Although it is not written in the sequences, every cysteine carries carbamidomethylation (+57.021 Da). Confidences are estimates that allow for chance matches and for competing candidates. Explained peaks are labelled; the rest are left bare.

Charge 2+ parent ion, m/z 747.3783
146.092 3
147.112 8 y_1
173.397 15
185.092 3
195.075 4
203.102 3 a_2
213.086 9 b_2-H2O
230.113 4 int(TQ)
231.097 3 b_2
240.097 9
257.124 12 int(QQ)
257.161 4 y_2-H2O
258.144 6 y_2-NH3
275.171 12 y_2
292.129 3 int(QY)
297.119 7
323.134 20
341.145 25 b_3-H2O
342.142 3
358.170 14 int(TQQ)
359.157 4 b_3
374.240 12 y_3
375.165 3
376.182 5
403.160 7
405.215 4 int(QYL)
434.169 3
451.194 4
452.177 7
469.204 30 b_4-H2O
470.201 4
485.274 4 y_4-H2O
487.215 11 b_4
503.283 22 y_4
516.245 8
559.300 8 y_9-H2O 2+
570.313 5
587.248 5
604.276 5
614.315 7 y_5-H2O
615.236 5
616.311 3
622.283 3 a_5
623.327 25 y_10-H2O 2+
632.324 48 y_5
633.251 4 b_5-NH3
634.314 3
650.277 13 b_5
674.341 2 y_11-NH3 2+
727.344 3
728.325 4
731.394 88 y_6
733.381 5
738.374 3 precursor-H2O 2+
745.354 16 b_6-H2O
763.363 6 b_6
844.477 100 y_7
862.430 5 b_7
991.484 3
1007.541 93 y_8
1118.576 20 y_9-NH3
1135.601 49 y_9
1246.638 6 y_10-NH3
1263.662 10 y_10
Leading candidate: ETQQYLVEEVQK
Chance of being right: 99%
Elemental formula: C65H104N16O24; Calculated mass: 1492.7409 Da; Precursor mass error: +0.7 ppm; Matched intensity: 83%; Bond coverage: 10 of 11; Protein match: DNA-directed RNA polymerase subunit beta' (rpoC, A0A0D8FX28); Residues: 1110-1121; Taxon: Ferrimicrobium acidiphilum

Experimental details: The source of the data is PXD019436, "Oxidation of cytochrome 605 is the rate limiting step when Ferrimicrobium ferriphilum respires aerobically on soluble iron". Organism(s): Ferrimicrobium acidiphilum DSM 19497. Conditions of this sample: run type: fraction series; strain: DSM 19497; material: cells; fraction: basic reverse phase fraction 03. Digestion was done with trypsin. Fragmentation: HCD; instrument: Orbitrap Fusion.